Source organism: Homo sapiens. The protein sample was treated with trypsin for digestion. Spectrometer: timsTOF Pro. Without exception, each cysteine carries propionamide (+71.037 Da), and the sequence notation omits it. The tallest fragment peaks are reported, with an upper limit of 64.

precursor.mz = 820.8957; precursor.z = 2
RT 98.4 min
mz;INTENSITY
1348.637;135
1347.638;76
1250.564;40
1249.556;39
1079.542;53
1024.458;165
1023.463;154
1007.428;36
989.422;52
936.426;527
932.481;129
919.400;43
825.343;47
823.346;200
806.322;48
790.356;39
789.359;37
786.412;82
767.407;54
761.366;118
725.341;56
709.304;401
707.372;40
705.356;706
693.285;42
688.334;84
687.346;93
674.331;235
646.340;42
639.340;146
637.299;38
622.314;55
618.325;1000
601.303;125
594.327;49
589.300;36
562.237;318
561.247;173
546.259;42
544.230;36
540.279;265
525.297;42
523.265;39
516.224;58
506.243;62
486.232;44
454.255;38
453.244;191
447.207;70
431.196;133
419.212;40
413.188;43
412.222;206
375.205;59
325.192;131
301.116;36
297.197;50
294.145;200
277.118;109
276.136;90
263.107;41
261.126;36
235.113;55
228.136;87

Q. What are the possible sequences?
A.
1. FDPAMFNISPGAVQF (confidence 0.99)

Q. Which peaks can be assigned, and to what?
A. 228.136 = internal-NI, 263.107 = b2, 276.136 = y2-H2O, 277.118 = y2-NH3, 294.145 = y2, 375.205 = y3-H2O, 412.222 = internal-NISP, 413.188 = b4-H2O, 431.196 = b4, 447.207 = internal-PAMF, 453.244 = internal-PGAVQ, 506.243 = internal-MFNI, 544.230 = b5-H2O, 561.247 = internal-PAMFN, 562.237 = b5, 601.303 = y6-NH3, 618.325 = y6, 674.331 = internal-PAMFNI, 687.346 = y7-H2O, 688.334 = y7-NH3, 705.356 = y7, 709.304 = b6, 806.322 = b7-NH3, 823.346 = b7, 919.400 = b8-NH3, 932.481 = y9, 936.426 = b8, 1023.463 = b9, 1024.458 = b9 isotope, 1079.542 = y10, 1347.638 = b13